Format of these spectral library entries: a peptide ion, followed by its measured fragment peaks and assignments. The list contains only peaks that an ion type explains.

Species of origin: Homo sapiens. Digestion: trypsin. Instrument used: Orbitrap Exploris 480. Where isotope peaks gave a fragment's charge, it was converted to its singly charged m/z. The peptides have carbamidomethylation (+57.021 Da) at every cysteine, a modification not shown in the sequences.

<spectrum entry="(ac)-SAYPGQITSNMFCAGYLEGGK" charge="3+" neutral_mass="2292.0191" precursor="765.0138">
<MZ>120.081 127.087 129.102 130.050 130.086 133.043 136.076 147.113 155.082 173.092 183.077 201.087 202.083 204.135 244.093 261.156 283.140 346.141 372.188 390.198 396.224 497.272 503.282 666.346 723.369 794.404 954.435 1101.511 1433.627 1929.888</MZ>
<intensity>42 9 15 12 15 7 100 25 23 18 43 22 7 8 6 28 46 13 7 25 15 7 17 15 51 41 63 49 7 11</intensity>
<annotation>"imm F" "internal PG-CO" "y1-H2O" "b1" "y1-NH3" "imm C(cam)" "imm Y" "y1" "internal PG" "a2" "b2-H2O" "b2" "internal SN" "y2" "internal EGG" "y3" "internal PGQ" "b3-H2O" "y4-H2O" "y4" "internal PGQI" "internal PGQIT" "y5" "y6" "y7" "y8" "y9" "y10" "y13" "y18"</annotation>
</spectrum>
Confidence: 85%